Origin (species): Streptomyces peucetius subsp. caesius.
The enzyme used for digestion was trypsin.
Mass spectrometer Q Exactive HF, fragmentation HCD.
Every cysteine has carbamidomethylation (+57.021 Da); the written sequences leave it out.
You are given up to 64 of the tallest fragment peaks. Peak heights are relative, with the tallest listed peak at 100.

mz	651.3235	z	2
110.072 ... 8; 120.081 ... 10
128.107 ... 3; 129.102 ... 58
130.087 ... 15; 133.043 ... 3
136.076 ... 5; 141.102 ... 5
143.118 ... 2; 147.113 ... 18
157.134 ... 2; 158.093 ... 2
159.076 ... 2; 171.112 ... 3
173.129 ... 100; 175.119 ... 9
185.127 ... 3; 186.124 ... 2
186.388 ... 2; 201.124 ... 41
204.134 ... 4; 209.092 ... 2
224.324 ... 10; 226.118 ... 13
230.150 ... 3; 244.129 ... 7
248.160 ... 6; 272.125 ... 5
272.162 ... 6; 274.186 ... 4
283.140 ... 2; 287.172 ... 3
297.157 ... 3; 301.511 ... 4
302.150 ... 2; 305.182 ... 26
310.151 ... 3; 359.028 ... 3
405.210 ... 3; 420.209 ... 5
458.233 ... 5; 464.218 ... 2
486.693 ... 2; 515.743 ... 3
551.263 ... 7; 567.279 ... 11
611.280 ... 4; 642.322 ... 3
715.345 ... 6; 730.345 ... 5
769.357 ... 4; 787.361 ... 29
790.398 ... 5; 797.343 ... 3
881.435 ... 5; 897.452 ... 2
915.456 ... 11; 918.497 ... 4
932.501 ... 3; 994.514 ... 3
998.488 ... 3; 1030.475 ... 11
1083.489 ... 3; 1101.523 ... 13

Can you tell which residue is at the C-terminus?
K, lysine.

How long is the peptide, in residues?
It has 12 residues.

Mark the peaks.
120.081: F immonium
129.102: y1-H2O
130.087: y1-NH3
136.076: Y immonium
147.113: y1
157.134: internal LA-CO
159.076: internal GT
173.129: a2
185.127: internal LA
186.124: internal KG
201.124: b2
230.150: y2-H2O
244.129: internal DK
248.160: y2
272.162: b3
287.172: y3-H2O
305.182: y3
420.209: y4
458.233: y8^2+
515.743: y9^2+
551.263: y10^2+
567.279: y5
642.322: precursor-H2O^2+
730.345: y6
769.357: y7-H2O
787.361: y7
897.452: y8-H2O
915.456: y8
1030.475: y9
1101.523: y10

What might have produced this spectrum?
SLADKGYFDGTK - 0.99

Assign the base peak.
For m/z 173.129, the assignment is a2: the first 2 residues (SL), charge 1+, minus CO.

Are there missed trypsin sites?
1 missed, following K5.

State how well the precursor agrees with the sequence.
The mass error is +1.9 ppm, as the calculated m/z is 651.3222.